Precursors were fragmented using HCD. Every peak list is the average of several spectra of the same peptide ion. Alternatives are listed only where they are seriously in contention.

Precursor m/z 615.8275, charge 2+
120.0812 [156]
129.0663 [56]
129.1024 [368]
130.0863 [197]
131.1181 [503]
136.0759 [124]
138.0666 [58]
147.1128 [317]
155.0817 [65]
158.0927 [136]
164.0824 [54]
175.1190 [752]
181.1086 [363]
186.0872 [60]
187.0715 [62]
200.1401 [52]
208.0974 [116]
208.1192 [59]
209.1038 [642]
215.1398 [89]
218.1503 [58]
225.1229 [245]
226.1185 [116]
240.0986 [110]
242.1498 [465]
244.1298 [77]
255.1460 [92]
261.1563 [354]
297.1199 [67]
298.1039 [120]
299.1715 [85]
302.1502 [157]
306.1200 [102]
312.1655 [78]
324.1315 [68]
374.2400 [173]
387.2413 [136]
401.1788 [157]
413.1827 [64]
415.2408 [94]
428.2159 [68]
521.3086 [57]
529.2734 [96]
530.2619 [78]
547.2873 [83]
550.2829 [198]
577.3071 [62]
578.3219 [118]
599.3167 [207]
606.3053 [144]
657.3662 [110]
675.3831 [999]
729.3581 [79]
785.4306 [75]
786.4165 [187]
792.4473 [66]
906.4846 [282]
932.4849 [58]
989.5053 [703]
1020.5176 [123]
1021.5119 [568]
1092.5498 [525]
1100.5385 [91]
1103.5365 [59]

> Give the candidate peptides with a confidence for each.
* IQGEQPGFINK (99%)

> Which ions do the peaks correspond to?
675.3831 [y6], 989.5053 [y9], 242.1498 [b2], 129.1024 [y1-H2O], 261.1563 [y2], 147.1128 [y1], 225.1229 [b2-NH3], 550.2829 [y10-H2O(2+)], 130.0863 [y1-NH3], 786.4165 [y7-NH3], 374.2400 [y3], 302.1502 [int PGF], 120.0812 [immonium F], 529.2734 [int PGFIN], 415.2408 [int PGFI], 1100.5385 [y10-NH3], 299.1715 [b3], 244.1298 [y2-NH3], 428.2159 [b4], 932.4849 [y8], 521.3086 [y4]

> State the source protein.
Outer membrane protein Slp (slp, P37194), residues 118 to 128.

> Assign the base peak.
That peak, m/z 675.3831, is y6: the last 6 residues (PGFINK), charge 1+.